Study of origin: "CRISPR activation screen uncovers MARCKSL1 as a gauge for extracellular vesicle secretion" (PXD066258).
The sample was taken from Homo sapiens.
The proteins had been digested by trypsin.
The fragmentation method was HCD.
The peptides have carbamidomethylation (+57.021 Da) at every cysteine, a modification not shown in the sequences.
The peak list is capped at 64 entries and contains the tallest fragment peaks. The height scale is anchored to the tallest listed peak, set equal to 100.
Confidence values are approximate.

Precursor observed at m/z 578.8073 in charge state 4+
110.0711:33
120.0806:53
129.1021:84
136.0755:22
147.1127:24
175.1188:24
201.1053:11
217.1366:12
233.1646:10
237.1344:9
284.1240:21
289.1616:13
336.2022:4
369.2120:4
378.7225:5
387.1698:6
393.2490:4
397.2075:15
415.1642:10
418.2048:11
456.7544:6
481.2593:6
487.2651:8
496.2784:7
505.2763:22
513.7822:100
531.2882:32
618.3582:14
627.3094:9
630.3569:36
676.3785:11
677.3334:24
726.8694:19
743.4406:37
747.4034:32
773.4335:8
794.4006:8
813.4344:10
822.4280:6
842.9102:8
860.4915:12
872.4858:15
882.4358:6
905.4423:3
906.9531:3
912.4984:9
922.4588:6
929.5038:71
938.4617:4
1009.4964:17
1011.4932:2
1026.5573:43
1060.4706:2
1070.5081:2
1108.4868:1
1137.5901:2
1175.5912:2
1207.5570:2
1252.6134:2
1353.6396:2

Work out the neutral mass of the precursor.
Computed: 2311.200 Da. Method: (m/z − 1.00728) × 4.

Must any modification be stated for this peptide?
Modifications to report: none.

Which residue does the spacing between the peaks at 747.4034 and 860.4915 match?
The spacing of 113.0881 matches leucine or isoleucine (L/I), whose residue mass is 113.0841.

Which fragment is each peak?
147.11 y1 +K, 393.25 y3 +FV, 794.40 y7, 922.46 y8 +Q, 1009.50 y9 +S, 1137.59 y10 +K, 1252.61 y11 +D, 418.20 y11^3, 677.33 y12^2 +T, 726.87 y13^2 +V, 505.28 b5, 618.36 b6 +L, 747.40 b7 +E, 860.49 b8 +I, 129.10 y1-H2O, 905.44 y8-NH3, 487.27 b5-H2O, 120.08 imm F

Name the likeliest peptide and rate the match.
KFGATLEIVTDKSQEGSQFVK (almost certain)